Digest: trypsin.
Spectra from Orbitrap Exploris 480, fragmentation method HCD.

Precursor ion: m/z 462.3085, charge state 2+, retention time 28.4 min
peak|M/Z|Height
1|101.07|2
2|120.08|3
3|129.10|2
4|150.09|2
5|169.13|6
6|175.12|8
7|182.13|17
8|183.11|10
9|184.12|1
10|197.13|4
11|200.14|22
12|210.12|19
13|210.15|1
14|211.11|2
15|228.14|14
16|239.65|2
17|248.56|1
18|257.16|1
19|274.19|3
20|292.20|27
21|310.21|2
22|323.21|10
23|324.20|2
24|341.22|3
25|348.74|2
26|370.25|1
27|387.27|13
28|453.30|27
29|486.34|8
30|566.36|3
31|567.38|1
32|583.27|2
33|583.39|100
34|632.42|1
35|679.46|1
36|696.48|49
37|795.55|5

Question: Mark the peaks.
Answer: 175.12: y1 +R | 274.19: y2 +V | 387.27: y3 +L | 486.34: y4 +V | 583.39: y5 +P | 292.20: y5^2+ | 696.48: y6 +L | 348.74: y6^2+ | 795.55: y7 +V | 228.14: b2 +QV | 341.22: b3 +L | 257.16: y2-17 | 370.25: y3-17 | 566.36: y5-17 | 679.46: y6-17 | 210.12: b2-18 | 211.11: b2-17 | 323.21: b3-18 | 632.42: b6-18 | 101.07: a1 | 200.14: a2 | 453.30: prec-18^2+ | 169.13: int(PV-28) | 197.13: int(PV) | 310.21: int(VLP)

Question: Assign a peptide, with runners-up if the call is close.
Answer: QVLPVLVR, very strong